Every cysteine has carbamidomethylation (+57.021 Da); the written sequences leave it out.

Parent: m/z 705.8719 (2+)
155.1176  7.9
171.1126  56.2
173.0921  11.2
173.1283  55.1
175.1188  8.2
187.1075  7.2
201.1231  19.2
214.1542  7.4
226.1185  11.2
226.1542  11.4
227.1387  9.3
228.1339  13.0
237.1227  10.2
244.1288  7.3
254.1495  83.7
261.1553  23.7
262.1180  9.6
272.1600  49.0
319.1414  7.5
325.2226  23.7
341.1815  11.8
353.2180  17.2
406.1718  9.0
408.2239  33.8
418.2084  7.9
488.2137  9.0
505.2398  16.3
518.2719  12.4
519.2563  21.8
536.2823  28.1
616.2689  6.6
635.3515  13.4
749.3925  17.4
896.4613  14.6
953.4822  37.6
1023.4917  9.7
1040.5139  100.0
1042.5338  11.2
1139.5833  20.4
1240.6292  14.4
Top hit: VATVSGFNVQFNK (0.99)
Explained intensity: 83%
Source protein: 2-isopropylmalate synthase (leuA, Q5LWC0)
Residues: 277-289
Species: Ruegeria pomeroyi
Neutral mass: 1409.729 Da
Order not fixed by the main ion series: V1-A2, N12-K13
Fragment annotation: y9 (1040.5139), b3-H2O (254.1495), b2 (171.1126), int(TV-CO) (173.1283), b3 (272.1600), y8 (953.4822), y3 (408.2239), y4 (536.2823), y2 (261.1553), y4-NH3 (519.2563), y10 (1139.5833), int(TV) (201.1231), y6 (749.3925), b4-H2O (353.2180), y7 (896.4613), y11 (1240.6292), y5 (635.3515), int(VQ) (228.1339), y4-H2O (518.2719), int(AT) (173.0921), y9-NH3 (1023.4917), int(FN) (262.1180), int(SGFN) (406.1718), int(GFNV) (418.2084), int(GFN) (319.1414), y2-NH3 (244.1288), int(VS) (187.1075)

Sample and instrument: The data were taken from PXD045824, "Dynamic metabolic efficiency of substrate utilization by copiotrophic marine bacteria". The study's record names Alteromonas macleodii and Ruegeria pomeroyi DSS-3. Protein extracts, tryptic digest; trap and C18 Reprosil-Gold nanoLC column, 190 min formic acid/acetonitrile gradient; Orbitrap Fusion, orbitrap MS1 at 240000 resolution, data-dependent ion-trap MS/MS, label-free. Conditions of this sample: strain: DSS-3; material: cells; medium: acetate. The digestion used trypsin. Acquisition was done on Orbitrap Fusion.